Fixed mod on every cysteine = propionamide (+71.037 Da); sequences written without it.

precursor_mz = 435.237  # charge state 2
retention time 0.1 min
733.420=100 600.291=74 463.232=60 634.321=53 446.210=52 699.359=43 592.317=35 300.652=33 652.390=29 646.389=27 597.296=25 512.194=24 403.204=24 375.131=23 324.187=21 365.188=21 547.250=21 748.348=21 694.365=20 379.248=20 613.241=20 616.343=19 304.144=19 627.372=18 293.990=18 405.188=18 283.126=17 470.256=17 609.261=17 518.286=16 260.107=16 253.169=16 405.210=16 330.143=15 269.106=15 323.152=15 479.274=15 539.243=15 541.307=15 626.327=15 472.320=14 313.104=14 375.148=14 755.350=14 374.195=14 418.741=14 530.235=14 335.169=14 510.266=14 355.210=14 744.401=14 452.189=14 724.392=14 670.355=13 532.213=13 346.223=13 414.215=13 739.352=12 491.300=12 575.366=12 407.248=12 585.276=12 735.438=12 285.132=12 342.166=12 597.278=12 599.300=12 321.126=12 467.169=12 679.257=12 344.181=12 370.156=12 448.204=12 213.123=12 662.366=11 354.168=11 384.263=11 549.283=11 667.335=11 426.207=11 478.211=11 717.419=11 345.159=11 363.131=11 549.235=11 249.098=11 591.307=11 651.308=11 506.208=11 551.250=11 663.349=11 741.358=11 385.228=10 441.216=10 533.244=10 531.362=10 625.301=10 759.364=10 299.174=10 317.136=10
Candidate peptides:
1. GLVHQGMK: 98%
Elemental formula: C37H64N12O10S | Bonds covered: 5 of 7 | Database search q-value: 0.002 | Protein match: Protein kinase C gamma type (PRKCG, P05129) | Protein positions: 123-130 | Species: Homo sapiens | Precursor neutral mass: 868.459 Da | Cleavage: one end was not made by the enzyme | Residues whose order the peaks leave open: G1-L2, M7-K8
Matched peaks: 300.652 y5^2 | 335.169 y3 | 379.248 a4 | 407.248 b4 | 446.210 y4-NH3 | 463.232 y4 | 592.317 b6 | 600.291 y5 | 699.359 y6

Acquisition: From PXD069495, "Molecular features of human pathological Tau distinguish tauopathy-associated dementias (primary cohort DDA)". Species of origin: Homo sapiens. Sample details: material: cerebral cortex; clinical group: chronic traumatic encephalopathy; extract: sarkosyl-insoluble fraction. The digest was prepared with trypsin. The mass spectrometer used for acquisition was timsTOF Pro.